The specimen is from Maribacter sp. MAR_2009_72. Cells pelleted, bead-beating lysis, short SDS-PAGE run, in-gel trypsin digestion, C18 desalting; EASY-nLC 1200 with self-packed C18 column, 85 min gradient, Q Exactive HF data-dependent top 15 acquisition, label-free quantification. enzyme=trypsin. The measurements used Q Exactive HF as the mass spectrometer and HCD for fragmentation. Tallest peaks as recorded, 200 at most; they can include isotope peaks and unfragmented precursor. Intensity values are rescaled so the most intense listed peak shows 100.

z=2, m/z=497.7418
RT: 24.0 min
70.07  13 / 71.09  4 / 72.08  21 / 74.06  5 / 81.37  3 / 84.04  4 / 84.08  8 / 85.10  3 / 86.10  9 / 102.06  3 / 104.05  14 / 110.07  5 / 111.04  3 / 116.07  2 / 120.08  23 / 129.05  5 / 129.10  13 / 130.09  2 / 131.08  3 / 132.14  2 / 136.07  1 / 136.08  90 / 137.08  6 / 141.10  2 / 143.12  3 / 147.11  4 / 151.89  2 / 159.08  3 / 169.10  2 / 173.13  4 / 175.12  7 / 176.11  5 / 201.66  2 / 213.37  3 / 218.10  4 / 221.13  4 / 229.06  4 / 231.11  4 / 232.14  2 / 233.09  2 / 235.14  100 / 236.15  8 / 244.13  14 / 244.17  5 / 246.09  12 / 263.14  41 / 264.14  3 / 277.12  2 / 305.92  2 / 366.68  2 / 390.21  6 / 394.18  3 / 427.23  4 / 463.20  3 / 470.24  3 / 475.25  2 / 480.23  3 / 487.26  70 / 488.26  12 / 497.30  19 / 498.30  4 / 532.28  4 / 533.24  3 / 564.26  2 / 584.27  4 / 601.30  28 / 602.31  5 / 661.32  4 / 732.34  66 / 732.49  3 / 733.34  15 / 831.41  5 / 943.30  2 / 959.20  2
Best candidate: YVMNPGTGR
Confidence: very high, 99%
Calculated monoisotopic mass: 993.4702 Da
Matched intensity: 74%
Bond coverage: 7 of 8
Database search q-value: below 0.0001
Neutral mass: 993.469 Da
Order not shown by the fragments: G6-T7
Assignments:
- a2, 235.14
- Y immonium, 136.08
- y5, 487.26
- y7, 732.34
- b2, 263.14
- y6, 601.30
- V immonium, 72.08
- y7 13C, 733.34
- M immonium, 104.05
- y5^2, 244.13
- P immonium, 70.07
- MN internal, 246.09
- y5 13C, 488.26
- a2 13C, 236.15
- y1, 175.12
- Y immonium 13C, 137.08
- y4, 390.21
- T immonium, 74.06
- y8, 831.41
- y6 13C, 602.31
- MN-CO internal, 218.10
- y6-NH3, 584.27
- b2 13C, 264.14
- y5-NH3, 470.24
- GT internal, 159.08
- b3, 394.18
- GT-CO internal, 131.08
- y2, 232.14
- y7^2, 366.68